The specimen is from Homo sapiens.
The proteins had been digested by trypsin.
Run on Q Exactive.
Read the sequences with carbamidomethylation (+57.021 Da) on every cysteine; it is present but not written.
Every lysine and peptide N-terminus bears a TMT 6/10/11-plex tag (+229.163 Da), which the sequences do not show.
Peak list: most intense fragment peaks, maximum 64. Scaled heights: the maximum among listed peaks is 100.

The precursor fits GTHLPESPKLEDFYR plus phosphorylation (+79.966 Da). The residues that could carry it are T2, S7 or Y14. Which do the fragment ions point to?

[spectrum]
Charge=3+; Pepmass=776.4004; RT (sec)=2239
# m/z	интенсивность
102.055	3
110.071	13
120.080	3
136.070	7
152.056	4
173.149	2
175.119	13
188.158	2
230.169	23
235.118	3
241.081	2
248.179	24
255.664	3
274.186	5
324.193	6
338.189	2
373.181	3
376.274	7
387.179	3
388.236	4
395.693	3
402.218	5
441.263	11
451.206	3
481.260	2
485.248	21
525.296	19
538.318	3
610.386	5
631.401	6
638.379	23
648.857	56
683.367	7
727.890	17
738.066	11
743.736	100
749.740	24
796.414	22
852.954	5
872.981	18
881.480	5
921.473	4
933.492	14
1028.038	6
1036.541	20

The evidence from b2 at 388.236, b3 at 525.296 and b4 at 638.379 fits S7 and not T2. Placement on S7 fits y3 at 485.248 and y8²⁺ at 648.857; placement on Y14 does not. S7 is the modified position, so the peptide reads GTHLPES[Phospho]PKLEDFYR.

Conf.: 0.99
Peak annotations:
102.055 → imm(E)
110.071 → imm(H)
120.080 → imm(F)
175.119 → y1
230.169 → cleaved tag
388.236 → b2
485.248 → y3
525.296 → b3
610.386 → a4
638.379 → b4
648.857 → y8²⁺
683.367 → y9-H3PO4²⁺
743.736 → prec-H3PO4³⁺
796.414 → y11-H3PO4²⁺
852.954 → y12-H3PO4²⁺
872.981 → b12-H3PO4²⁺
933.492 → b7-H3PO4
1028.038 → b14-H3PO4²⁺